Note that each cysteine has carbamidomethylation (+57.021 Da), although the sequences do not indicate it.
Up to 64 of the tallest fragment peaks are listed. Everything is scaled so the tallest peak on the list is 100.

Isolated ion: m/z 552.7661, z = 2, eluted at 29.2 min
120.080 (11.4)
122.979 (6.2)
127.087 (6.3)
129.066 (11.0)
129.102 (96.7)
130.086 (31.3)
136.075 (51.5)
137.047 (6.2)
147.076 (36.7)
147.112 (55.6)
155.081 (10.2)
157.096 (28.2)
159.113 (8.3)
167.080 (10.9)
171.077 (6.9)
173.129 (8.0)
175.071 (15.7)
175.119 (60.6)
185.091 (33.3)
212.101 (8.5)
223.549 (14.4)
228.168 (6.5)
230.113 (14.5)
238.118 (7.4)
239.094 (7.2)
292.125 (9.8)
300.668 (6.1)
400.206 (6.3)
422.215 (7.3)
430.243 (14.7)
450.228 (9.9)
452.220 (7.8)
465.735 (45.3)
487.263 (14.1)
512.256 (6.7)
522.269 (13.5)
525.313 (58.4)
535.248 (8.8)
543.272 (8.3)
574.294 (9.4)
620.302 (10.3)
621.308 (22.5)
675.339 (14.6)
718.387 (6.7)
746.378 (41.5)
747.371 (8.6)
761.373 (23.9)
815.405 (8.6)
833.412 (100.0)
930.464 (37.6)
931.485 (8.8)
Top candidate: SSPSATSGPWK
Estimated probability: 99%
Modified residues: none
Elemental formula: C48H73N13O17
Precursor mass error: -6.4 ppm
Cleavages seen: 8 of 10
Protein: Chromosome alignment-maintaining phosphoprotein 1 (Champ1, Q8K327)
Location: 315-325
Residues whose order the peaks leave open: P9-W10
Fragment assignments:
129.102: y1-H2O
130.086: y1-NH3
147.076: a2
147.112: y1
175.071: b2
430.243: y3
465.735: y9²⁺
487.263: y4
574.294: y5
675.339: y6
746.378: y7
815.405: y8-H2O
833.412: y8
930.464: y9

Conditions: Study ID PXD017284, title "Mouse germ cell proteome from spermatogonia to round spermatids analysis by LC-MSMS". The biological source of the sample is Mus musculus. Sample details: material: male germ cells; fraction: fraction 3. Enzyme used for proteolysis: trypsin. The instrument in this experiment was Q Exactive HF; ions were fragmented by HCD.